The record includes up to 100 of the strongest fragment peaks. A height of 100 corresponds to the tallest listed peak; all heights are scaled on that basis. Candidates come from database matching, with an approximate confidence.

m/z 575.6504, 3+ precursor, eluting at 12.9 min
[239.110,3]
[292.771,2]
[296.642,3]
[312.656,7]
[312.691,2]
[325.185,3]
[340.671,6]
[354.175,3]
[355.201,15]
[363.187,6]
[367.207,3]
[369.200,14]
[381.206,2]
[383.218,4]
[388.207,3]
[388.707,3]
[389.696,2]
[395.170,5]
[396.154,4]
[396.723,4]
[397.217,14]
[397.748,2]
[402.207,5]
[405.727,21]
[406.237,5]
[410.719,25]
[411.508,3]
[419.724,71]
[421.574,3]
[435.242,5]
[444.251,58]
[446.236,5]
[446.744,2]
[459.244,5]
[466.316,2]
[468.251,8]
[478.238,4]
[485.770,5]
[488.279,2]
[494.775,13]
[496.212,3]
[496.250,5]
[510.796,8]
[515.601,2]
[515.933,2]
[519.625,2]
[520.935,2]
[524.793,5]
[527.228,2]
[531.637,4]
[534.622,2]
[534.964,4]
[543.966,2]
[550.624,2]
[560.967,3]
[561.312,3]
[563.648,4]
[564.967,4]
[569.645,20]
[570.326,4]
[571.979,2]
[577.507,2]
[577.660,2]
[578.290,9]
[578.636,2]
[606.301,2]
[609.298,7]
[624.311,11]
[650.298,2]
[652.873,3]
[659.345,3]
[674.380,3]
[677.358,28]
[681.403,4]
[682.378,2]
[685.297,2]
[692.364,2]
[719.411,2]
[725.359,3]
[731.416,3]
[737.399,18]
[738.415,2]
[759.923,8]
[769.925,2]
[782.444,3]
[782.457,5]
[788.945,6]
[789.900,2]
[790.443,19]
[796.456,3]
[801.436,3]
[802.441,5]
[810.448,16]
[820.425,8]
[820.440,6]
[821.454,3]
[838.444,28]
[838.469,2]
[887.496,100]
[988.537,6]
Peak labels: 578.290 is y6 | 677.358 is y7 | 790.443 is y8 | 887.496 is y9 | 444.251 is y9²⁺ | 988.537 is y10 | 494.775 is y10²⁺ | 367.207 is b3 | 496.250 is b4 | 624.311 is b5 | 312.656 is b5²⁺ | 737.399 is b6 | 369.200 is b6²⁺ | 838.444 is b7 | 419.724 is b7²⁺ | 468.251 is b8²⁺ | 524.793 is b9²⁺ | 731.416 is b13²⁺ | 759.923 is b14²⁺ | 810.448 is b15²⁺ | 659.345 is y7-H2O | 435.242 is y9-H2O²⁺ | 485.770 is y10-H2O²⁺ | 478.238 is b4-H2O | 606.301 is b5-H2O | 820.425 is b7-H2O | 410.719 is b7-H2O²⁺ | 459.244 is b8-H2O²⁺ | 801.436 is b15-H2O²⁺ | 569.645 is precursor-H2O³⁺ | 395.170 is int. HEQ | 466.316 is int. PLVR | 496.212 is int. THEQ
Possible identities: {"KTHEQLTPLVRSAGTS": "secure"}
Mods: none
Theoretical neutral mass: 1723.9217 Da
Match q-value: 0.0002
Species: Mus musculus

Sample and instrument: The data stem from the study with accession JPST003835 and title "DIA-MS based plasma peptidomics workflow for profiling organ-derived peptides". Derived from Mus musculus. Sample conditions: material: kidney; extract: endogenous peptide extract. These are peptides measured without any protease digest. Run on timsTOF HT.